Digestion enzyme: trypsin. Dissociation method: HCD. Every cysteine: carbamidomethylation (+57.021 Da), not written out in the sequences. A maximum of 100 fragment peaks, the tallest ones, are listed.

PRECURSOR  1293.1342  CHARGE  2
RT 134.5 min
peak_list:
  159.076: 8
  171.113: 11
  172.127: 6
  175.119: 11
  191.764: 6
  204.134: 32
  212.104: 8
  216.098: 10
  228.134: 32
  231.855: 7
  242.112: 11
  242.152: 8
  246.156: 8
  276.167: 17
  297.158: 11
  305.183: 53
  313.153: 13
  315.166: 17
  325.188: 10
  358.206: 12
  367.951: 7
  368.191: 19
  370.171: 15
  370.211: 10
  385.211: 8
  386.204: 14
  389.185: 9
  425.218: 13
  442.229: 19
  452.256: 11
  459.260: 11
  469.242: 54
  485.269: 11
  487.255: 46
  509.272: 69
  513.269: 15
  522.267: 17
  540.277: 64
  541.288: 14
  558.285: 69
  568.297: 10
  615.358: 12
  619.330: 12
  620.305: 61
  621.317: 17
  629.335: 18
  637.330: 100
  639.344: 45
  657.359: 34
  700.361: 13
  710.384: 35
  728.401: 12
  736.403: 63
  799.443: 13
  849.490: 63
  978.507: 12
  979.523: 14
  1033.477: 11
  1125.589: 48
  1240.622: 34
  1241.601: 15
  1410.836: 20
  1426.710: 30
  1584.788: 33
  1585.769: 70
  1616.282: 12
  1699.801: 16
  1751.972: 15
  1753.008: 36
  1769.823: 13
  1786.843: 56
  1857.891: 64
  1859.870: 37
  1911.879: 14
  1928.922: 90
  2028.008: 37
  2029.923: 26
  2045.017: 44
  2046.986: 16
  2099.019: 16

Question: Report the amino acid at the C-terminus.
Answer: K = lysine.

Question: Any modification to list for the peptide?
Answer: Yes, specifically deamidation on N12.

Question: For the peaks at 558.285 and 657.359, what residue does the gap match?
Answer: The distance between the peaks is 99.074, which fits the residue mass of valine (V), 99.068.

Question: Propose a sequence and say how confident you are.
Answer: ATSAGVAVAASN(+0.98)GTWDFELVQGFTGK - 90%

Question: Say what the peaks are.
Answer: 204.134 [y2] | 305.183 [y3] | 452.256 [y4] | 509.272 [y5] | 637.330 [y6] | 736.403 [y7] | 849.490 [y8] | 978.507 [y9] | 1125.589 [y10] | 1240.622 [y11] | 1426.710 [y12] | 1584.788 [y14] | 1699.801 [y15] | 1786.843 [y16] | 1857.891 [y17] | 1928.922 [y18] | 2028.008 [y19] | 2099.019 [y20] | 487.255 [b6] | 558.285 [b7] | 657.359 [b8] | 728.401 [b9] | 799.443 [b10] | 619.330 [y6-18] | 620.305 [y6-17] | 1769.823 [y16-17] | 1911.879 [y18-17] | 242.112 [b3-18] | 313.153 [b4-18] | 370.171 [b5-18] | 469.242 [b6-18] | 540.277 [b7-18] | 639.344 [b8-18] | 710.384 [b9-18] | 459.260 [a6] | 159.076 [internal-SA] | 171.113 [internal-VA] | 216.098 [internal-SAG] | 228.134 [internal-VQ] | 242.152 [internal-AVA] | 315.166 [internal-SAGV]

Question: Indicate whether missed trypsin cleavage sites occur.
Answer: None.

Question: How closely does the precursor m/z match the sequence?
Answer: Using the theoretical m/z of 1293.1296, one obtains an error of +3.6 ppm.

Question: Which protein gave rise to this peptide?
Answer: Major outer membrane protein (Bd0427, Q6MQN4, Bdellovibrio bacteriovorus), residues 150 to 175.

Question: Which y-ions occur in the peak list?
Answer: y2, y3, y4, y5, y6, y7, y8, y9, y10, y11, y12, y14, y15, y16, y17, y18, y19 and y20.